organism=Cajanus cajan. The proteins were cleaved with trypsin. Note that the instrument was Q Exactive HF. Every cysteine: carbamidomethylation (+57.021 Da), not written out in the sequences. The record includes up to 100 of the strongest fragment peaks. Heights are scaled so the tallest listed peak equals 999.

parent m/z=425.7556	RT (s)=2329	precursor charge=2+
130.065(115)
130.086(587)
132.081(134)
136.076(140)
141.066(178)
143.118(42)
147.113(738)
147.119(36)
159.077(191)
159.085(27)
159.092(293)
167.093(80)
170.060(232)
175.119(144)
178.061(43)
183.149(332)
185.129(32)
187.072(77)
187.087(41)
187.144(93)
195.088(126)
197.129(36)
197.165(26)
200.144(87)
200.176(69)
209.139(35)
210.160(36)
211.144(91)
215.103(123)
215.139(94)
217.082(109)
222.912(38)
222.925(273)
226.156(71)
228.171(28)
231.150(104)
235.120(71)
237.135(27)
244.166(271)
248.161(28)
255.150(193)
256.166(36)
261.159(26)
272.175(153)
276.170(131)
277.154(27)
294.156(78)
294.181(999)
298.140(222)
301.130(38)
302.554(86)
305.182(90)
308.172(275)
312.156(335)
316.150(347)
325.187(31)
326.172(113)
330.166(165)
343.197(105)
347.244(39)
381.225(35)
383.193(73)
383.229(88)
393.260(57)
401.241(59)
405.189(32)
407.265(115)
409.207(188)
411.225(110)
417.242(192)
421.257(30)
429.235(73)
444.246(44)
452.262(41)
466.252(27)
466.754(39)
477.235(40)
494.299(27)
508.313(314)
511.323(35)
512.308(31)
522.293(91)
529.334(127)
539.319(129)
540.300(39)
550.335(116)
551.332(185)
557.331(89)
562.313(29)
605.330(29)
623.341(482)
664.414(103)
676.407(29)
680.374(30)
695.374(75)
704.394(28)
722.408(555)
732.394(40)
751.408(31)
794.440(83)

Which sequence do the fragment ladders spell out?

The neutral mass calculated from the precursor m/z 425.7556 and charge 2+ is 849.497 Da.

y-ion series, C-terminus onward, starting at 19.018 (water plus a proton):
y1 147.113: +128.095 = K
y2 294.181: +147.068 = F
y3 407.265: +113.084 = L/I
y4 508.313: +101.048 = T
y5 623.341: +115.028 = D
y6 722.408: +99.067 = V
Intact peptide (MH+) less the final y ion: 128.10 = K

b series, read from the N-terminus, starting from a proton (1.007):
b2 228.171: +227.164 = maybe K + V; order not shown
b3 343.197: +115.026 = D
b4 444.246: +101.049 = T
b5 557.331: +113.085 = L/I
b6 704.394: +147.063 = F
Going from the last b ion to the whole peptide (MH+ minus water): 128.10 = K

The peptide that matches is KVDTIFK, with a calculated mass of 849.496 Da. The masses do not tell L from I, so that choice is not read from the ladders.

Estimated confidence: firm, 99%
Fragment assignments: 130.086 (y1-NH3), 147.113 (y1), 200.176 (a2), 210.160 (b2-H2O), 211.144 (b2-NH3), 228.171 (b2), 276.170 (y2-H2O), 277.154 (y2-NH3), 294.181 (y2), 298.140 (int(VDT-H2O)), 312.156 (int(DTI-H2O)), 316.150 (int(VDT)), 325.187 (b3-H2O), 326.172 (b3-NH3), 330.166 (int(DTI)), 343.197 (b3), 407.265 (y3), 417.242 (precursor-NH3^2+), 429.235 (int(VDTI)), 444.246 (b4), 477.235 (int(DTIF)), 508.313 (y4), 529.334 (a5), 539.319 (b5-H2O), 540.300 (b5-NH3), 557.331 (b5), 605.330 (y5-H2O), 623.341 (y5), 676.407 (a6), 704.394 (b6), 722.408 (y6)